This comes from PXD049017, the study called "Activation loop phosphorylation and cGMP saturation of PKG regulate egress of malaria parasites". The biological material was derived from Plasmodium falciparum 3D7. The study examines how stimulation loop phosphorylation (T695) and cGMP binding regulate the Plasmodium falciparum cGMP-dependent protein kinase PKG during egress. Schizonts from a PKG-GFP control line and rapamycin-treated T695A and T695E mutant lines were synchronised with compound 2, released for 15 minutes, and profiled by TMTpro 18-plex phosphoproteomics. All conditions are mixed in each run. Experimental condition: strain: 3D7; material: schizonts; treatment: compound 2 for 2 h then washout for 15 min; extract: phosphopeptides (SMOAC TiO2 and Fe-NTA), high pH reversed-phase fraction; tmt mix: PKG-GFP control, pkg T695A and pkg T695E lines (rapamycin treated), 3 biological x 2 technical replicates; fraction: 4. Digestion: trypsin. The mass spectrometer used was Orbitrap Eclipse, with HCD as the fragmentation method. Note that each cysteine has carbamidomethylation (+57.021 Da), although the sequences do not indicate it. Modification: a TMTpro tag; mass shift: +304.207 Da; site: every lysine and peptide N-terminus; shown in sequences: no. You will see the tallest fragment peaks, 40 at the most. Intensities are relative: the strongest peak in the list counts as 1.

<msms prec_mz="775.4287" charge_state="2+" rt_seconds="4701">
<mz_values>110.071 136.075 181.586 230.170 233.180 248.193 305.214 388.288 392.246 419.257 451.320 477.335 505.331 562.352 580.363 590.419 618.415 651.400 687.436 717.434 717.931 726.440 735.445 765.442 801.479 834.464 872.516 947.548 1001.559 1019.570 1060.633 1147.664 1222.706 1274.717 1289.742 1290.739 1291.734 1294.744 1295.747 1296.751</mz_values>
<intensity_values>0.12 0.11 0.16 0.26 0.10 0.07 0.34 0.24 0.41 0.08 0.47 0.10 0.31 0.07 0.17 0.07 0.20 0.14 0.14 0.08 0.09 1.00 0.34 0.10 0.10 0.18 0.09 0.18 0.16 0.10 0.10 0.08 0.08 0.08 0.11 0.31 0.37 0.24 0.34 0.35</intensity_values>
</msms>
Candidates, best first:
1. SLLS(ph)NAEK: 99%
Molecular formula: C52[13C]14H115N12[15N]4O23P | Monoisotopic mass: 1548.8410 Da | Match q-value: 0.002 | From protein: Large ribosomal subunit protein uL22 (PF3D7_1351400, Q8IDI5) | Species: Plasmodium falciparum | Order not shown by the fragments: none
Peak labels:
305.214  intact tag
392.246  b1
451.320  y1
477.335  a2
505.331  b2
562.352  y2-18
580.363  y2
590.419  a3
618.415  b3
651.400  y3
687.436  b4-98
726.440  prec-98(2+)
765.442  y4
801.479  b5-98
834.464  y5-98
872.516  b6-98
947.548  y6-98
1001.559  b7-98
1060.633  y7-98